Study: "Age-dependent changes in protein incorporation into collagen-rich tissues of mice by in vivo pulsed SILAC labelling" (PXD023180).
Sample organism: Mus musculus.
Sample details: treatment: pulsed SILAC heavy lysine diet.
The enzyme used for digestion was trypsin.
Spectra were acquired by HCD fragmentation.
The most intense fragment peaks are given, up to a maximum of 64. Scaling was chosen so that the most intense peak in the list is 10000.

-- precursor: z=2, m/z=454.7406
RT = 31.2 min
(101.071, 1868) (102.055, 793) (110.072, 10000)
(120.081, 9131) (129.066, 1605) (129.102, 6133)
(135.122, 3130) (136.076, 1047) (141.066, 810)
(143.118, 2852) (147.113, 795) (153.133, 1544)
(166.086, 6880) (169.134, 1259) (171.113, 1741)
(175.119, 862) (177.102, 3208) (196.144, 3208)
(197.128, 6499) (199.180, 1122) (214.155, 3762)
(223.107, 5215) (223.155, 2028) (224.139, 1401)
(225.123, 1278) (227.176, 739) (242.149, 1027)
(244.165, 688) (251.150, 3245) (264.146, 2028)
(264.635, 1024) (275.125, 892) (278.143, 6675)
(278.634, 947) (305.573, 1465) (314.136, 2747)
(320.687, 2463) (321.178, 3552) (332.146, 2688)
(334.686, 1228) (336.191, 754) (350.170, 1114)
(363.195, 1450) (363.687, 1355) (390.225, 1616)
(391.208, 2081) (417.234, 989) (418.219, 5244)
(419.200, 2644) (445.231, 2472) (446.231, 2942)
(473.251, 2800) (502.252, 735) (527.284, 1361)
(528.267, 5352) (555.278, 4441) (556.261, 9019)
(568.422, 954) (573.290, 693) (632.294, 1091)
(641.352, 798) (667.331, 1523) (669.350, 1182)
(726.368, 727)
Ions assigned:
m/z 166.086: y1 +F
m/z 223.107: y2 +G
m/z 336.191: y3 +I
m/z 473.251: y4 +H
m/z 667.331: y6 +GH
m/z 242.149: b2 +QL
m/z 573.290: b5 +GHH
m/z 224.139: b2-18
m/z 225.123: b2-17
m/z 418.219: b4-18
m/z 419.200: b4-17
m/z 555.278: b5-18
m/z 556.261: b5-17
m/z 278.143: b5-18(2+)
m/z 278.634: b5-17(2+)
m/z 669.350: b6-17
m/z 334.686: b6-18(2+)
m/z 726.368: b7-17
m/z 363.195: b7-18(2+)
m/z 363.687: b7-17(2+)
m/z 101.071: a1
m/z 214.155: a2
m/z 446.231: p-17(2+)
m/z 143.118: internal LG-28
m/z 171.113: internal LG
m/z 223.155: internal HI-28
m/z 251.150: internal HI
m/z 275.125: internal HH
m/z 332.146: internal GHH
m/z 445.231: internal LGHH
m/z 110.072: immonium H
m/z 120.081: immonium F
Best candidate: QLGHHIGF
Assignment confidence: 0.98
Modifications: none
Elemental formula: C42H61N13O10
Explained intensity: 61%
Bond coverage: 5 of 7
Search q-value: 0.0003
From protein: Nebulin (Neb, A0A571BF58)
Protein positions: 2310-2317
Organism: Mus musculus
Peptide ends: one end was not made by the enzyme